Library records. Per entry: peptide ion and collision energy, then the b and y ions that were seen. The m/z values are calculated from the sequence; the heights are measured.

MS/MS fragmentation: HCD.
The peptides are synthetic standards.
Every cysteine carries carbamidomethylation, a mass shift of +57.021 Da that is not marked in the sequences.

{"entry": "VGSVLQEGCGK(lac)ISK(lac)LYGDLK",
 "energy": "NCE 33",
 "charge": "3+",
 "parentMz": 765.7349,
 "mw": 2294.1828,
 "peak_list": {"1365.762": [5, "y11"],"1308.741": [2, "y10"],"1108.625": [41, "y9"],"995.541": [100, "y8"],"987.456": [8, "b10"],"908.509": [22, "y7"],"770.404": [2, "b8"],"713.383": [7, "b7"],"708.393": [49, "y6"],"595.309": [52, "y5"],"584.340": [9, "b6"],"554.816": [2, "y9 2+"],"498.274": [4, "y8 2+"],"456.282": [7, "b5"],"454.758": [2, "y7 2+"],"432.245": [35, "y4"],"375.224": [12, "y3"],"343.198": [3, "b4"],"260.197": [39, "y2"],"244.129": [15, "b3"],"157.097": [18, "b2"],"147.113": [20, "y1"]}}

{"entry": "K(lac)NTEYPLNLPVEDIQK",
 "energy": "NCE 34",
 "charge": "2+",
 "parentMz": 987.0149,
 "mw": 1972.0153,
 "peak_list": {"1428.773": [22, "y12"],"1265.710": [91, "y11"],"1055.573": [21, "y9"],"941.530": [16, "y8"],"828.446": [100, "y7"],"708.320": [15, "b5"],"632.325": [22, "y5"],"545.257": [19, "b4"],"503.282": [17, "y4"],"416.214": [39, "b3"],"315.166": [76, "b2"],"147.113": [51, "y1"]}}

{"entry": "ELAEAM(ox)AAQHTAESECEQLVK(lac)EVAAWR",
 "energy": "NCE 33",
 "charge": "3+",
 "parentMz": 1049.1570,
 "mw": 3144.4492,
 "peak_list": {"1585.680": [7, "b15"],"1400.753": [8, "y11"],"1369.605": [11, "b13"],"1271.711": [20, "y10"],"1240.563": [12, "b12"],"1143.652": [42, "y9"],"1030.568": [86, "y8"],"931.500": [100, "y7"],"793.344": [5, "b15 2+"],"731.383": [58, "y6"],"602.341": [29, "y5"],"503.272": [39, "y4"],"466.253": [5, "y7 2+"],"432.235": [34, "y3"],"361.198": [30, "y2"],"314.171": [11, "b3"],"243.134": [15, "b2"],"175.119": [38, "y1"]}}

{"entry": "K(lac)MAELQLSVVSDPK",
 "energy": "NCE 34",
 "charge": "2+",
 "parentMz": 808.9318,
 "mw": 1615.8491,
 "peak_list": {"1171.639": [51, "b10"],"1072.571": [100, "b9"],"545.293": [22, "y5"],"446.225": [46, "y4"],"147.113": [36, "y1"]}}

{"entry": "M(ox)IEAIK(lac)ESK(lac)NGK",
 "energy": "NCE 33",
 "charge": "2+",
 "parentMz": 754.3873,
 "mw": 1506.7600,
 "peak_list": {"1247.648": [41, "y10"],"1118.605": [31, "y9"],"934.484": [92, "y7"],"734.368": [65, "y6"],"605.325": [49, "y5"],"461.206": [49, "b4"],"390.169": [100, "b3"],"318.177": [27, "y3"],"261.127": [93, "b2"],"204.134": [69, "y2"],"147.113": [83, "y1"]}}

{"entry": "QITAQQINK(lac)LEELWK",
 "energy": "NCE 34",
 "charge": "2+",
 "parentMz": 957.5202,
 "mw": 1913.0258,
 "peak_list": {"1672.891": [100, "y13"],"1244.688": [5, "y9"],"817.445": [5, "y6"],"704.361": [5, "y5"],"670.364": [6, "b11 2+"],"670.352": [6, "b6"],"575.319": [7, "y4"],"446.276": [4, "y3"],"414.235": [3, "b4"],"343.198": [5, "b3"],"333.192": [14, "y2"],"242.150": [14, "b2"],"147.113": [10, "y1"]}}

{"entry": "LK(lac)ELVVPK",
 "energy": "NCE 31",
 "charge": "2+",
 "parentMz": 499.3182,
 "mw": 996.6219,
 "peak_list": {"884.545": [17, "y7"],"851.524": [1, "b7"],"754.471": [4, "b6"],"684.429": [39, "y6"],"655.403": [7, "b5"],"556.334": [9, "b4"],"555.386": [12, "y5"],"443.250": [40, "b3"],"442.776": [15, "y7 2+"],"442.302": [8, "y4"],"343.234": [17, "y3"],"314.207": [21, "b2"],"278.671": [1, "b4 2+"],"244.166": [100, "y2"],"147.113": [68, "y1"]}}

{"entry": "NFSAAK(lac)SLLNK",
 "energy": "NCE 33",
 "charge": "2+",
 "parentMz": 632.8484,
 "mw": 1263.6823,
 "peak_list": {"1150.647": [2, "y10"],"1003.578": [100, "y9"],"916.546": [37, "y8"],"891.457": [19, "b8"],"845.509": [40, "y7"],"774.472": [27, "y6"],"691.341": [2, "b6"],"574.356": [37, "y5"],"491.225": [3, "b5"],"487.324": [14, "y4"],"423.258": [3, "y7 2+"],"374.240": [24, "y3"],"349.151": [10, "b3"],"262.119": [49, "b2"],"261.156": [31, "y2"],"147.113": [15, "y1"]}}

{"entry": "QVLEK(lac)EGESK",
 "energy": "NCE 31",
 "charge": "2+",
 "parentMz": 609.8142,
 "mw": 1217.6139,
 "peak_list": {"1090.563": [13, "y9"],"1072.516": [2, "b9"],"991.494": [100, "y8"],"985.484": [2, "b8"],"878.410": [80, "y7"],"799.420": [1, "b6"],"749.368": [78, "y6"],"549.251": [48, "y5"],"545.785": [1, "y9 2+"],"496.251": [24, "y8 2+"],"439.709": [8, "y7 2+"],"420.209": [62, "y4"],"400.213": [1, "b6 2+"],"375.187": [5, "y6 2+"],"363.187": [8, "y3"],"341.218": [9, "b3"],"234.145": [63, "y2"],"228.134": [51, "b2"],"147.113": [44, "y1"]}}

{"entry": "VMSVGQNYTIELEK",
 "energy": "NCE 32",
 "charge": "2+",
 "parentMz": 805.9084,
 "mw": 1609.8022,
 "peak_list": {"1511.741": [1, "y13"],"1380.701": [28, "y12"],"1335.661": [1, "b12"],"1293.668": [14, "y11"],"1194.600": [100, "y10"],"1137.579": [13, "y9"],"1009.520": [45, "y8"],"895.477": [24, "y7"],"879.403": [3, "b8"],"732.414": [38, "y6"],"716.340": [3, "b7"],"690.854": [1, "y12 2+"],"631.366": [33, "y5"],"602.297": [8, "b6"],"518.282": [24, "y4"],"474.238": [1, "b5"],"448.242": [3, "y7 2+"],"389.239": [41, "y3"],"318.148": [72, "b3"],"276.155": [26, "y2"],"231.116": [72, "b2"],"147.113": [31, "y1"]}}